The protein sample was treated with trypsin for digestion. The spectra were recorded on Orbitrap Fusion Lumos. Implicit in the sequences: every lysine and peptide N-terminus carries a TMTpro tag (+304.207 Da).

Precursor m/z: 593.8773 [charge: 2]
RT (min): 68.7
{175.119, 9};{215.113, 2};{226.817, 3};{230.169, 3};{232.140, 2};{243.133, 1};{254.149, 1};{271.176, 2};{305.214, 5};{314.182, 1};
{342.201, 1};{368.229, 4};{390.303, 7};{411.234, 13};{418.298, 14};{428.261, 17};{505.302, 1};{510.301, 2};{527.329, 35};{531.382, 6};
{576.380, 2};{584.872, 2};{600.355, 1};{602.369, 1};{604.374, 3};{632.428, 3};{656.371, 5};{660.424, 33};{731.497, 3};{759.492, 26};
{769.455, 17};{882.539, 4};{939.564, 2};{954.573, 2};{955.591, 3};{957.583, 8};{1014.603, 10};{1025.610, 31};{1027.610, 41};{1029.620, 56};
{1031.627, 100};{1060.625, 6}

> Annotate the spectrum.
{"y(1) +R": 175.119, "y(2) +G": 232.140, "y(4) +PV": 428.261, "y(5) +V": 527.329, "y(6) +E": 656.371, "y(7) +L": 769.455, "b(1) +I": 418.298, "b(2) +L": 531.382, "b(3) +E": 660.424, "b(4) +V": 759.492, "y(2)-NH3": 215.113, "y(3)-NH3": 314.182, "y(4)-NH3": 411.234, "y(5)-NH3": 510.301, "a(1)": 390.303, "a(3)": 632.428, "a(4)": 731.497, "prec-H2O 2+": 584.872, "PVG internal": 254.149, "LEV internal": 342.201, "intact tag": 305.214}

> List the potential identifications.
* ILEVPVGR (prob. 99%)